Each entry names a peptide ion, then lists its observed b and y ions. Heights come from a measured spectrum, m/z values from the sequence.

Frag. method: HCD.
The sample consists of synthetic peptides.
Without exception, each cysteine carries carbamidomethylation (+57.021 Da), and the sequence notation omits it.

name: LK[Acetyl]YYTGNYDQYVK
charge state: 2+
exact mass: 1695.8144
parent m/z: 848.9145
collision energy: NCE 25
m/z:147.113, h:500, id:y1
m/z:246.181, h:500, id:y2
m/z:284.197, h:9399, id:b2
m/z:409.245, h:500, id:y3
m/z:447.260, h:3701, id:b3
m/z:537.303, h:600, id:y4
m/z:610.324, h:700, id:b4
m/z:652.330, h:600, id:y5
m/z:707.320, h:400, id:y11²⁺
m/z:711.371, h:400, id:b5
m/z:792.372, h:1300, id:y12²⁺
m/z:815.393, h:400, id:y6
m/z:929.436, h:600, id:y7
m/z:986.458, h:3601, id:y8
m/z:1045.499, h:100, id:b8
m/z:1087.505, h:4500, id:y9
m/z:1250.569, h:5298, id:y10
m/z:1288.584, h:100, id:b10
m/z:1413.632, h:10000, id:y11
m/z:1451.648, h:100, id:b11

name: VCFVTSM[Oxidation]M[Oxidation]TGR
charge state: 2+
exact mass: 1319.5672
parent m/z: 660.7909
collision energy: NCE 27
m/z:175.119, h:400, id:y1
m/z:232.140, h:600, id:y2
m/z:260.106, h:10000, id:b2
m/z:333.188, h:500, id:y3
m/z:407.175, h:6699, id:b3
m/z:408.173, h:1500, id:y7²⁺
m/z:457.707, h:200, id:y8²⁺
m/z:480.223, h:600, id:y4
m/z:506.243, h:1100, id:b4
m/z:531.241, h:700, id:y9²⁺
m/z:607.291, h:300, id:b5
m/z:611.257, h:2200, id:y10²⁺
m/z:627.259, h:1000, id:y5
m/z:714.291, h:3401, id:y6
m/z:815.339, h:9199, id:y7
m/z:914.407, h:4700, id:y8
m/z:1061.475, h:7900, id:y9
m/z:1221.506, h:200, id:y10

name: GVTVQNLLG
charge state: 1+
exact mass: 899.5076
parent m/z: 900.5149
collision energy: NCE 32
m/z:157.097, h:1300, id:b2
m/z:189.123, h:900, id:y2
m/z:258.145, h:10000, id:b3
m/z:302.207, h:500, id:y3
m/z:357.213, h:3501, id:b4
m/z:485.272, h:1899, id:b5
m/z:544.309, h:1000, id:y5
m/z:599.315, h:2300, id:b6
m/z:712.399, h:6201, id:b7
m/z:825.483, h:1300, id:b8

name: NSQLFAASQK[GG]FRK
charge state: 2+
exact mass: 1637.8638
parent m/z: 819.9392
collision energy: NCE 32
m/z:147.113, h:700, id:y1
m/z:202.082, h:1200, id:b2
m/z:303.214, h:900, id:y2
m/z:330.141, h:6299, id:b3
m/z:443.225, h:3799, id:b4
m/z:450.282, h:700, id:y3
m/z:489.778, h:500, id:y7²⁺
m/z:525.296, h:600, id:y8²⁺
m/z:590.293, h:600, id:b5
m/z:598.830, h:1500, id:y9²⁺
m/z:655.372, h:1300, id:y10²⁺
m/z:661.330, h:500, id:b6
m/z:692.420, h:1000, id:y4
m/z:719.402, h:2500, id:y11²⁺
m/z:732.367, h:400, id:b7
m/z:762.918, h:1899, id:y12²⁺
m/z:907.511, h:5400, id:y6
m/z:978.548, h:7700, id:y7
m/z:1049.585, h:8701, id:y8
m/z:1196.653, h:10000, id:y9
m/z:1309.738, h:3999, id:y10
m/z:1437.796, h:500, id:y11

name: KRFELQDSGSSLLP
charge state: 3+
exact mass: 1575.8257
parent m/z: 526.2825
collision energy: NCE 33
m/z:116.071, h:10000, id:y1
m/z:229.155, h:700, id:y2
m/z:459.246, h:400, id:b7²⁺
m/z:502.762, h:300, id:b8²⁺
m/z:531.272, h:400, id:b9²⁺
m/z:561.314, h:300, id:b4
m/z:574.788, h:600, id:b10²⁺
m/z:618.304, h:1500, id:b11²⁺
m/z:674.398, h:400, id:b5
m/z:674.846, h:1000, id:b12²⁺
m/z:731.388, h:300, id:b13²⁺
m/z:802.457, h:600, id:b6
m/z:917.484, h:600, id:b7
m/z:1004.516, h:100, id:b8
m/z:1061.537, h:200, id:b9
m/z:1235.601, h:300, id:b11
m/z:1348.686, h:300, id:b12

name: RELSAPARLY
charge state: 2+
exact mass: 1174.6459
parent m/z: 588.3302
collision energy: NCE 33
m/z:182.081, h:1700, id:y1
m/z:286.151, h:1100, id:b2
m/z:295.165, h:1500, id:y2
m/z:327.682, h:400, id:b6²⁺
m/z:363.201, h:200, id:b7²⁺
m/z:399.235, h:500, id:b3
m/z:441.251, h:10000, id:b8²⁺
m/z:451.266, h:200, id:y3
m/z:486.267, h:800, id:b4
m/z:497.793, h:2000, id:b9²⁺
m/z:557.304, h:7202, id:b5
m/z:619.356, h:1899, id:y5
m/z:654.357, h:200, id:b6
m/z:690.393, h:900, id:y6
m/z:725.394, h:2100, id:b7
m/z:777.425, h:1899, id:y7
m/z:890.509, h:3101, id:y8
m/z:1019.552, h:2300, id:y9

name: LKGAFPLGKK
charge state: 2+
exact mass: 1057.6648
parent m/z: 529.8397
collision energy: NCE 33
m/z:147.113, h:1400, id:y1
m/z:242.186, h:1200, id:b2
m/z:275.208, h:500, id:y2
m/z:299.208, h:300, id:b3
m/z:332.229, h:900, id:y3
m/z:445.313, h:200, id:y4
m/z:473.298, h:3101, id:y9²⁺
m/z:517.313, h:200, id:b5
m/z:542.366, h:4199, id:y5
m/z:614.366, h:300, id:b6
m/z:689.434, h:1400, id:y6
m/z:760.472, h:700, id:y7
m/z:817.493, h:10000, id:y8
m/z:945.588, h:500, id:y9

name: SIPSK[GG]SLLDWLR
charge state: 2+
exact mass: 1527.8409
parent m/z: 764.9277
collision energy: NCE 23
m/z:175.119, h:100, id:y1
m/z:201.123, h:200, id:b2
m/z:474.282, h:200, id:y3
m/z:589.309, h:200, id:y4
m/z:664.870, h:10000, id:y10²⁺
m/z:702.393, h:200, id:y5
m/z:815.477, h:100, id:y6
m/z:902.509, h:300, id:y7
m/z:1055.573, h:100, id:b9
m/z:1328.732, h:500, id:y10